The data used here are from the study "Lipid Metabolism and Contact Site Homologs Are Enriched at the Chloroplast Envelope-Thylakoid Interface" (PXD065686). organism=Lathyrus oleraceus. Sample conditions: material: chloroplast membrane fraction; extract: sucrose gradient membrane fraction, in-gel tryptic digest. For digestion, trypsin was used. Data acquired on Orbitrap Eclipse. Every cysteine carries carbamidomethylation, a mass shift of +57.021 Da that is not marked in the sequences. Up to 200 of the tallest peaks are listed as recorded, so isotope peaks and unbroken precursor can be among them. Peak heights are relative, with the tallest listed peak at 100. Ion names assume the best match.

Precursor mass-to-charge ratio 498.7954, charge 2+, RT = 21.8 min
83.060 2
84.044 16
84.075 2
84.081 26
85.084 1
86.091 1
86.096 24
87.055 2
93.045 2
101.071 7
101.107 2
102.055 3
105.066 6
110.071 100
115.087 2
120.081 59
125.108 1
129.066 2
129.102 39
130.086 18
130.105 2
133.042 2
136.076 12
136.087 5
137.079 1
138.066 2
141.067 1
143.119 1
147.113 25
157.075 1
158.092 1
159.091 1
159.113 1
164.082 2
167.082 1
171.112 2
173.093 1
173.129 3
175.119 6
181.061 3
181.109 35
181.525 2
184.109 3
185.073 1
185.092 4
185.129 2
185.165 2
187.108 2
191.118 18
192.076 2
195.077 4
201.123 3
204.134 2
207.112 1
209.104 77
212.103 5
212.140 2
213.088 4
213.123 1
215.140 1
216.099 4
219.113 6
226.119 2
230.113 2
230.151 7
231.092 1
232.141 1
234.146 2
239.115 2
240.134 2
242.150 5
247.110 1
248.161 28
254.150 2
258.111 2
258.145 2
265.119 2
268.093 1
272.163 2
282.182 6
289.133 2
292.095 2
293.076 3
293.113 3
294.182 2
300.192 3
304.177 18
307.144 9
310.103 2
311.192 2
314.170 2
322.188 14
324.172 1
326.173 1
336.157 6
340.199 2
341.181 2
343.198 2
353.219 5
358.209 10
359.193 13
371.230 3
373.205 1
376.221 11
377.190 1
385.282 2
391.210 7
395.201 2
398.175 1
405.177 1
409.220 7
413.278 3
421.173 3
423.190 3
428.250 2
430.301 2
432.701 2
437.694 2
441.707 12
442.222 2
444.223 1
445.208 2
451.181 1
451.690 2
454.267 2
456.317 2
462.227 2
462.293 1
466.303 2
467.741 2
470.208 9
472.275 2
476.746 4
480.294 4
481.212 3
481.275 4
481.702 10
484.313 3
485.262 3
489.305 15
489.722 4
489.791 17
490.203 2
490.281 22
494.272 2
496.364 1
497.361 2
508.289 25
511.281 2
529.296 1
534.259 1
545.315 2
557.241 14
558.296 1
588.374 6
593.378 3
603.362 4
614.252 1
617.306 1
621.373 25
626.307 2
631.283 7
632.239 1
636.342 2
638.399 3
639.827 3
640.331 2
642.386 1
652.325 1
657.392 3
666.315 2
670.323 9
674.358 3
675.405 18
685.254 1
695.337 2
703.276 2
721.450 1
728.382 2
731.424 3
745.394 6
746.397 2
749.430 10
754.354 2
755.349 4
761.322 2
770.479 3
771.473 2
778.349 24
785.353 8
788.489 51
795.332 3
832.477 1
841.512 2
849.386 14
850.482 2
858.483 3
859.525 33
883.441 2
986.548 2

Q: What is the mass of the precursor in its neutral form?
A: 995.576 Da, obtained as 2 × (m/z − 1.00728).

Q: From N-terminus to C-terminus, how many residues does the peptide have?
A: Peptide length = 9 residues.

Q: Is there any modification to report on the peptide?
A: No modification to report.

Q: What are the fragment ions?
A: 147.113 y1, 248.161 y2, 376.221 y3, 489.305 y4, 588.374 y5, 675.405 y6, 788.489 y7, 859.525 y8, 209.104 b2, 322.188 b3, 409.220 b4, 508.289 b5, 621.373 b6, 311.192 b6^2, 749.430 b7, 850.482 b8, 129.102 y1-H2O, 130.086 y1-NH3, 230.151 y2-H2O, 358.209 y3-H2O, 359.193 y3-NH3, 472.275 y4-NH3, 657.392 y6-H2O, 770.479 y7-H2O, 841.512 y8-H2O, 304.177 b3-H2O, 391.210 b4-H2O, 603.362 b6-H2O, 731.424 b7-H2O, 832.477 b8-H2O, 181.109 a2, 480.294 a5, 593.378 a6, 489.791 p-H2O^2, 490.281 p-NH3^2, 159.113 int(SV-CO), 173.129 int(LS-CO), 185.129 int(AL), 187.108 int(SV), 201.123 int(LS), 230.113 int(QT), 242.150 int(LQ), 254.150 int(ALS-H2O), 272.163 int(ALS), 282.182 int(LSV-H2O), 300.192 int(LSV), 343.198 int(LQT), 371.230 int(ALSV), 413.278 int(LSVL), 428.250 int(SVLQ), 84.044 imm Q-NH3, 84.081 imm K-NH3, 86.096 imm L/I, 101.071 imm Q, 101.107 imm K, 110.071 imm H, 85.084 imm K-NH3 M+1, 130.105 y1-H2O M+1

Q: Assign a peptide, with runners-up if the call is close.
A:
- HALSVLQTK (confidence 99%)
Probably mixed in: NPDLSYCK [z=2] - 212.103 b2, 307.144 y2, 470.208 y3, 557.241 y4, 670.323 y5, 785.353 y6